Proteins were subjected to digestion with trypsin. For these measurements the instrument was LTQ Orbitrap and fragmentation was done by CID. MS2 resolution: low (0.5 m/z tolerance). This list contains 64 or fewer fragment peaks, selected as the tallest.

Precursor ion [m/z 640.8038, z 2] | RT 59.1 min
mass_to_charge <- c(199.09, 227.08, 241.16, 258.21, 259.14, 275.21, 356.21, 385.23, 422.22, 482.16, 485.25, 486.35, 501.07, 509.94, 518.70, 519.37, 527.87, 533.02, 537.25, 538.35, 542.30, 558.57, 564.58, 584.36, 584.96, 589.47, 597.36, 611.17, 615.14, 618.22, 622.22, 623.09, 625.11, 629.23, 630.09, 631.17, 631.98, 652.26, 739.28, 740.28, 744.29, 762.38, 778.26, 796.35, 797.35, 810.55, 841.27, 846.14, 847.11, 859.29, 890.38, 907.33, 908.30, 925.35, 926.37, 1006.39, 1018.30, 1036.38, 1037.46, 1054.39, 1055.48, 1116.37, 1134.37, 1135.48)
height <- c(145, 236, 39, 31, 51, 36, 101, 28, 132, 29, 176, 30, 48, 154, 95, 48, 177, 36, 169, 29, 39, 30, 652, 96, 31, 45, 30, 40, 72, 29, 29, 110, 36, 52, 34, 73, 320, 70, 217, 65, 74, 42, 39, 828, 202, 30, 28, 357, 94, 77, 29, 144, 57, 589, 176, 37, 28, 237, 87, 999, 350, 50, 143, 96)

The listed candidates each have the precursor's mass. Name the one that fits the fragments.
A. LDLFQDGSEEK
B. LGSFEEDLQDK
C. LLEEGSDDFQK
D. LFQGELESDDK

Best fit: C

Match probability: 0.99
Peak labels: 199.09 is a2, 227.08 is b2, 258.21 is y2-NH3, 275.21 is y2, 356.21 is b3, 422.22 is y3, 485.25 is b4, 486.35 is b4 iso1, 518.70 is y9-H2O^2, 527.87 is y9^2, 537.25 is y4, 538.35 is y4 iso1, 542.30 is b5, 584.36 is y10^2, 629.23 is b6, 631.98 is prec-H2O^2, 652.26 is y5, 739.28 is y6, 740.28 is y6 iso1, 744.29 is b7, 778.26 is y7-H2O, 796.35 is y7, 797.35 is y7 iso1, 841.27 is b8-H2O, 859.29 is b8, 907.33 is y8-H2O, 925.35 is y8, 926.37 is y8 iso1, 1006.39 is b9, 1036.38 is y9-H2O, 1037.46 is y9-H2O iso1, 1054.39 is y9, 1055.48 is y9 iso1, 1116.37 is b10-H2O, 1134.37 is b10, 1135.48 is b10 iso1